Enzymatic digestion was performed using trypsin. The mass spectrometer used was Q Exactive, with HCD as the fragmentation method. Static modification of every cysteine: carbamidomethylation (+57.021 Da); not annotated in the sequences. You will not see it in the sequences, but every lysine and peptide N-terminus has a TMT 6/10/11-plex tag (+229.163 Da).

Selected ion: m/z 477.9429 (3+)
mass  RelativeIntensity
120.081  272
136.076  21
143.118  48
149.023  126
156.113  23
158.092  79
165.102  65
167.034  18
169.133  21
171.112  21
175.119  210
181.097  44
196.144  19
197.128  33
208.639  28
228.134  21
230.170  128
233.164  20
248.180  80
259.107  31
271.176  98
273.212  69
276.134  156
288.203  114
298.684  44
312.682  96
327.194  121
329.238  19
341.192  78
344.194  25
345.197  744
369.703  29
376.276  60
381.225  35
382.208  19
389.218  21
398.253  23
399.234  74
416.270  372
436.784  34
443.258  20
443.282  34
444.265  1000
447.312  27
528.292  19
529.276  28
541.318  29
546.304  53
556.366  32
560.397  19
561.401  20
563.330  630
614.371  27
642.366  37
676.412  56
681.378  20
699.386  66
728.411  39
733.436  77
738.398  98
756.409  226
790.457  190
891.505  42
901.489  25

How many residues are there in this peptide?
The peptide has 11 residues.

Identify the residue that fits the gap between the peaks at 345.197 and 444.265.
Observed difference: 99.068. Matching residue: valine (V). Residue mass: 99.068.

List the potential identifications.
  DVPTGGIFQLR	very high, 99%

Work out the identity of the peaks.
F immonium 120.081
internal GI-CO 143.118
y1-NH3 158.092
internal VP-CO 169.133
internal GI 171.112
y1 175.119
internal VP 197.128
internal GGI 228.134
intact tag 230.170
y2-NH3 271.176
internal FQ 276.134
y2 288.203
b1 345.197
internal IFQ 389.218
y3-H2O 398.253
y3-NH3 399.234
b2 444.265
b3 541.318
y4-NH3 546.304
y4 563.330
a4 614.371
b4 642.366
y5 676.412
b5-H2O 681.378
b5 699.386
a6 728.411
y6 733.436
b6-H2O 738.398
b6 756.409
y7 790.457
y8 891.505

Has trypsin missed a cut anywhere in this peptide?
No, none.

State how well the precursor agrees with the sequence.
Taking 477.9434 as the calculated m/z, the error equals -1.1 ppm.

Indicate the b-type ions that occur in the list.
b1, b2, b3, b4, b5 and b6.